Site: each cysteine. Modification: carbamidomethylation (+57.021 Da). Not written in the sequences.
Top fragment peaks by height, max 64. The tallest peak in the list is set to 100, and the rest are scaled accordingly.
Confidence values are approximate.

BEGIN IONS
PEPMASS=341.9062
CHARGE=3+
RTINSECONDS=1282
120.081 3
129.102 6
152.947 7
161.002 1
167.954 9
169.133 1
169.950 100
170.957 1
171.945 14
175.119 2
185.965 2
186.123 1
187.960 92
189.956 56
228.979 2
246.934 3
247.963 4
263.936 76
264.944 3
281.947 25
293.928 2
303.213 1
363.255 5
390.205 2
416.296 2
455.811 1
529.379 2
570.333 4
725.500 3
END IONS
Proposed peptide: LGKPVLLKR
Probability: 0.90
Mods: none
Mass error: +0.3 ppm
Matched intensity: 4%
Bond coverage: 6 of 8
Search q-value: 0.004
Precursor neutral mass: 1022.697 Da
Residues the ladder does not order: G2-K3, P4-V5
Fragment annotation: 175.12: y(1); 303.21: y(2); 416.30: y(3); 529.38: y(4); 725.50: y(6); 363.26: y(6)^2+; 455.81: y(8)^2+

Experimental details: Recorded for this sample: organism: Metallosphaera javensis and Candidatus Micrarchaeota ARM-1; material: whole cells; treatment: co-culture with symbiont ARM-1. Cleavage enzyme: trypsin. How were the spectra acquired? On Orbitrap Exploris 480, using HCD.